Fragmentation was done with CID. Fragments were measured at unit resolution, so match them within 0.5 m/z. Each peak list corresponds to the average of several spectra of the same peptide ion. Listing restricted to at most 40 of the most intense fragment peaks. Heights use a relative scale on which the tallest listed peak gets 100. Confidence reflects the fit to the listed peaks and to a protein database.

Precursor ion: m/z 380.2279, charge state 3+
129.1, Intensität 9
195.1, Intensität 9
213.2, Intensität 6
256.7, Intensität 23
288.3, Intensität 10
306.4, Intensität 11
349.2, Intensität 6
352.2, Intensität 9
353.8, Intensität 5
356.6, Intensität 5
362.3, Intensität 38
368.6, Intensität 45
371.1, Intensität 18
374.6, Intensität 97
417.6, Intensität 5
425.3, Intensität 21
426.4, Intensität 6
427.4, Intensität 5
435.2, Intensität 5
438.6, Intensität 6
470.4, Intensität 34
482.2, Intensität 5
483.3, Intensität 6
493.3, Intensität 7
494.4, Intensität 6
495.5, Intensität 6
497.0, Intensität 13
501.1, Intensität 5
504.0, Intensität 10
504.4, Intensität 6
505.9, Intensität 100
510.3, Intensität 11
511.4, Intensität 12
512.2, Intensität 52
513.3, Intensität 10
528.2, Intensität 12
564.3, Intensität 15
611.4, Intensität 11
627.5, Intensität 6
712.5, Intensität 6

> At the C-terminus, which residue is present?
The residue is arginine (R).

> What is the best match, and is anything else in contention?
KAGGLTVSHLR
Assignment confidence: 99%
Other candidates: -

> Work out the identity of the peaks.
288.3 y2; 425.3 y3; 213.2 y3^2; 512.2 y4; 256.7 y4^2; 611.4 y5; 306.4 y5^2; 712.5 y6; 356.6 y6^2; 470.4 y9^2; 505.9 y10^2; 129.1 b3^2; 528.2 b6; 627.5 b7; 497.0 y10-H2O^2; 510.3 b6-H2O; 374.6 precursor-H2O^3; 513.3 y4+i

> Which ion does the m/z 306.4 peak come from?
mz=306.4; ion=y5^2; description=the last 5 residues (VSHLR), charge 2+

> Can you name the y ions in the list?
y2, y3, y4, y5, y6, y9 and y10.

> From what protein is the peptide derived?
Probable pyruvate-flavodoxin oxidoreductase (ydbK, P52647), residues 459 to 469.

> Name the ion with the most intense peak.
You are looking at y10^2 at m/z 505.9, which corresponds to the last 10 residues (AGGLTVSHLR), charge 2+.